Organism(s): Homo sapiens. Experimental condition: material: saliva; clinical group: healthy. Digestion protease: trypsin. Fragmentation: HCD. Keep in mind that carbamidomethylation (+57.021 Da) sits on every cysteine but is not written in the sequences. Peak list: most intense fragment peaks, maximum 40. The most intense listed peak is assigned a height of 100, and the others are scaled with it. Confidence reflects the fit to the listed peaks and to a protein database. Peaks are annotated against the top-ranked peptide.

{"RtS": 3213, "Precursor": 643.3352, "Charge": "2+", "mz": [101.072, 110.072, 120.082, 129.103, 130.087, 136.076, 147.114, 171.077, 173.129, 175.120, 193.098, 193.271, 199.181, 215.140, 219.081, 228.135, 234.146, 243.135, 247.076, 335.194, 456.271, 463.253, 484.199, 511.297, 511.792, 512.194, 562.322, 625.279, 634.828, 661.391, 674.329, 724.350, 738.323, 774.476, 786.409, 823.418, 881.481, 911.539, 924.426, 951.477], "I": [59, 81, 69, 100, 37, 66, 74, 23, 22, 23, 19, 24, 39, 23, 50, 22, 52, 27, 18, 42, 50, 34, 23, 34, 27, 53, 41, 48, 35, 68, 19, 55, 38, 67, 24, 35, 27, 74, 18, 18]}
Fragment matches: y1 +K (147.114); y2 +S (234.146); y3 +T (335.194); y4 +Q (463.253); y5 +V (562.322); y6 +V (661.391); y7 +L (774.476); y8 +H (911.539); y8^2 (456.271); b2 +DM (247.076); b4 +QH (512.194); b5 +L (625.279); b6 +V (724.350); b7 +V (823.418); b8 +Q (951.477); y1-H2O (129.103); y1-NH3 (130.087); y9-H2O^2 (511.297); y9-NH3^2 (511.792); a2 (219.081); a4 (484.199); p-NH3^2 (634.828); int VQ (228.135); Q immonium (101.072); H immonium (110.072)
Interpretation: DMQHLVVQTSK 0.99
Elemental formula: C54H92N16O18S | Error: +4.8 ppm | Explained intensity: 72% | Bonds covered: 9 of 10 | From protein: Furin (FURIN, P09958) | Protein positions: 392-402 | Protein's organism: Homo sapiens | Observed mass: 1284.656 Da | Residues the ladder does not order: D1-M2